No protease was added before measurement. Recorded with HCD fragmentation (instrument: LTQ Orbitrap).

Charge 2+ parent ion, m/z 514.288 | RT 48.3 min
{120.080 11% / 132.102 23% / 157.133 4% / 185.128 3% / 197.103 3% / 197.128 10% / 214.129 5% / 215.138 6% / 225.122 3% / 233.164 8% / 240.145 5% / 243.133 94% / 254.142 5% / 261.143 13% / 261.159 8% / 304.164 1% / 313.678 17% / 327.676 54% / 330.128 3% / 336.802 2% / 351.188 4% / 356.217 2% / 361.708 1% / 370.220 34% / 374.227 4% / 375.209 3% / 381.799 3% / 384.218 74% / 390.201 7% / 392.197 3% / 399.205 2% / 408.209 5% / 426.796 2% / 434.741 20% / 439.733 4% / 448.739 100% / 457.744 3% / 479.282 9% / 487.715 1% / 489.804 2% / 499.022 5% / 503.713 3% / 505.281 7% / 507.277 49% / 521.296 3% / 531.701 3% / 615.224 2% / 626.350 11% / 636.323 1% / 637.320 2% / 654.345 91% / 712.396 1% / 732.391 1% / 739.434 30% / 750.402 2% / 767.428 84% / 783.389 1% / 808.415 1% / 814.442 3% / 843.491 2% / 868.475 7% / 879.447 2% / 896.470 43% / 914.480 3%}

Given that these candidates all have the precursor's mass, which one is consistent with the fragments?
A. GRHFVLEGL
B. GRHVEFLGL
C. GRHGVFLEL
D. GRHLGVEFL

GRHGVFLEL, candidate C.

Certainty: 0.99
Peak identities: b8^2 (448.739), y2-H2O (243.133), b6 (654.345), b7 (767.428), b7^2 (384.218), b6^2 (327.676), b5 (507.277), b8 (896.470), a7 (739.434), y1 (132.102), y2 (261.143), a6 (626.350), F immonium (120.080), a5 (479.282), int. FL-CO (233.164), int. FL (261.159), prec-H2O^2 (505.281), b4-H2O (390.201), a8 (868.475), b5^2 (254.142), b4 (408.209), b2 (214.129), y3 (374.227), b3 (351.188), b8-H2O^2 (439.733), b7-H2O^2 (375.209), b2-NH3 (197.103), y7 (814.442), y4 (521.296), y3-H2O (356.217), b6-NH3 (637.320), b7-NH3 (750.402), b8-NH3 (879.447), int. GVF (304.164)